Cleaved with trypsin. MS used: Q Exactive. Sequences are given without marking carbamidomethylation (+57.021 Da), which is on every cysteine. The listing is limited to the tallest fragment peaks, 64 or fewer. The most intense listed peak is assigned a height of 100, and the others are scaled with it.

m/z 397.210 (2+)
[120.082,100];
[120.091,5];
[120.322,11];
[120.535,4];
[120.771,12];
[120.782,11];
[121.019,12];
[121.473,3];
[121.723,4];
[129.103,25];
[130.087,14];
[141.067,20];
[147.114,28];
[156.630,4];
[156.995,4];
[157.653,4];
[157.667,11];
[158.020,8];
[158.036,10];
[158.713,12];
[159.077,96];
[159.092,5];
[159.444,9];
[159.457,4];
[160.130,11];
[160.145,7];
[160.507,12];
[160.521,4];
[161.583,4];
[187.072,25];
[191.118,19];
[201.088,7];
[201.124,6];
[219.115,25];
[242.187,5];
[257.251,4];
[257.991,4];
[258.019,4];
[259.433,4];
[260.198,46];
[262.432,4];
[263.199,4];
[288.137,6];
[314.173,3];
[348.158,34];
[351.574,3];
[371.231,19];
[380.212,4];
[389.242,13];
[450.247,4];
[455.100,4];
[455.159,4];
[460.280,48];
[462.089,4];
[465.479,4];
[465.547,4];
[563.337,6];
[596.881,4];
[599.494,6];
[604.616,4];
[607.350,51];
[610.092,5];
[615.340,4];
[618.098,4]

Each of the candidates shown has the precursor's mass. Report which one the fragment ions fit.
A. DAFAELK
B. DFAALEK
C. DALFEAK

DAFAELK, candidate A. b and y ions matched: 6 for A, 3 for B and 3 for C.

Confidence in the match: 0.99
Explained peaks: 147.114 = y1 | 260.198 = y2 | 389.242 = y3 | 460.280 = y4 | 607.350 = y5 | 187.072 = b2 | 129.103 = y1-H2O | 130.087 = y1-NH3 | 242.187 = y2-H2O | 371.231 = y3-H2O | 159.077 = a2 | 191.118 = int. AF-CO | 201.088 = int. AE | 219.115 = int. AF | 314.173 = int. AEL | 348.158 = int. FAE | 120.082 = F immonium